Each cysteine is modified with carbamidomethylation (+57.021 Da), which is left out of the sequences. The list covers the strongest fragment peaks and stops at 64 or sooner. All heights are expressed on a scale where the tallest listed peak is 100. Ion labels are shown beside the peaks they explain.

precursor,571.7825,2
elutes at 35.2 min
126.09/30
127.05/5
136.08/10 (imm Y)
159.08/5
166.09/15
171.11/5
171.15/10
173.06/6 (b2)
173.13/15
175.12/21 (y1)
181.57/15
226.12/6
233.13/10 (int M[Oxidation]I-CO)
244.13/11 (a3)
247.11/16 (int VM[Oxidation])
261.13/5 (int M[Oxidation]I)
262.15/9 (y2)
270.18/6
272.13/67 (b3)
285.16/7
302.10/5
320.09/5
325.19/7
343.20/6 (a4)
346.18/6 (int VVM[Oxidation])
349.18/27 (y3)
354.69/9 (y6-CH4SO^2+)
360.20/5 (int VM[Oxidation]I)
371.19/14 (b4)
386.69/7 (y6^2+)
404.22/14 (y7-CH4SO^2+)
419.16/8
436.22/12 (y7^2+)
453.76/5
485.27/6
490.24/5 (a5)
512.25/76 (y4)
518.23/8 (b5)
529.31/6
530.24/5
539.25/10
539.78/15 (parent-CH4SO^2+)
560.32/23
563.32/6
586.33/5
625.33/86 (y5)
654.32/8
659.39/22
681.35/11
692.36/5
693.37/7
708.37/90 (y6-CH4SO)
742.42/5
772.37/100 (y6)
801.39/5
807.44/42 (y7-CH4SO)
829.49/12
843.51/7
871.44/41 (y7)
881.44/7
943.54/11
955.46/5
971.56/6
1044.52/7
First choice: GDVVM[Oxidation]IYSSR
Estimated confidence: 99%
PTMs: oxidation on M5
Elemental formula: C48H79N13O17S
Mass error: +5.8 ppm
Protein match: L-2-aminoadipate reductase (LYS2, P07702)
Residues: 294-303
Organism: Saccharomyces cerevisiae
Measured neutral mass: 1141.550 Da

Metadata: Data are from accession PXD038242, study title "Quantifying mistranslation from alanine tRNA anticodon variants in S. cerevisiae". Biological source: Saccharomyces cerevisiae. Experimental condition: material: cells; medium: medium lacking leucine and uracil. Digest: trypsin. Mass spectrometer Orbitrap Eclipse, fragmentation HCD.